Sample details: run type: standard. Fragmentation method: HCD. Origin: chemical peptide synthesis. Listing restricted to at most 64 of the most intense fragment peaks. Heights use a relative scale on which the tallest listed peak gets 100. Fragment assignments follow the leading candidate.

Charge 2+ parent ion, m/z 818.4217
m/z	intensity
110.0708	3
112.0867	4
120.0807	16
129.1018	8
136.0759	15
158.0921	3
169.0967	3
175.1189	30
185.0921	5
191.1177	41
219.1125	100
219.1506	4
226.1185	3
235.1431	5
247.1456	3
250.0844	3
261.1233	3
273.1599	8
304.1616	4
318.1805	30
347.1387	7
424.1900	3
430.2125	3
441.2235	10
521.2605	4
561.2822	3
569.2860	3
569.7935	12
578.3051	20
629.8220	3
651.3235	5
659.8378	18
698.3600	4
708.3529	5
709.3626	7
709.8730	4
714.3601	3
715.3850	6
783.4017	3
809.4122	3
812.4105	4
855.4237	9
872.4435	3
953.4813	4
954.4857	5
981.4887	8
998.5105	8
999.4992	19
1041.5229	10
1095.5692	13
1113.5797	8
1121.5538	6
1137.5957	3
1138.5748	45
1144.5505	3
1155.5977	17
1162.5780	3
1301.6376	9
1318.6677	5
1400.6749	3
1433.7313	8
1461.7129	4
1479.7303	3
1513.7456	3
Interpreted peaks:
110.0708	imm H
112.0867	imm R-NH3
120.0807	imm F
136.0759	imm Y
158.0921	y1-NH3
175.1189	y1
185.0921	int PS
191.1177	a2
219.1125	b2
219.1506	int FV-CO
247.1456	int FV
261.1233	int YP
304.1616	y2
318.1805	b3
424.1900	y3-NH3
441.2235	y3
521.2605	y8-NH3++
569.7935	y9-NH3++
578.3051	b5
651.3235	y10-NH3++
659.8378	y10++
708.3529	y5-NH3
709.3626	y11++
715.3850	int PSVFQR
809.4122	precursor-H2O++
855.4237	y6-NH3
872.4435	y6
954.4857	y7-NH3
1041.5229	y8-NH3
1137.5957	y9-H2O
1138.5748	y9-NH3
1155.5977	y9
1301.6376	y10-NH3
1318.6677	y10
1433.7313	a12
1461.7129	b12
Likeliest peptide: AFVYPSVFQRHER, probability 0.99
Mods: none | Neutral mass: 1634.829 Da | Order not fixed by the main ion series: A1-F2, S6-V7, F8-R10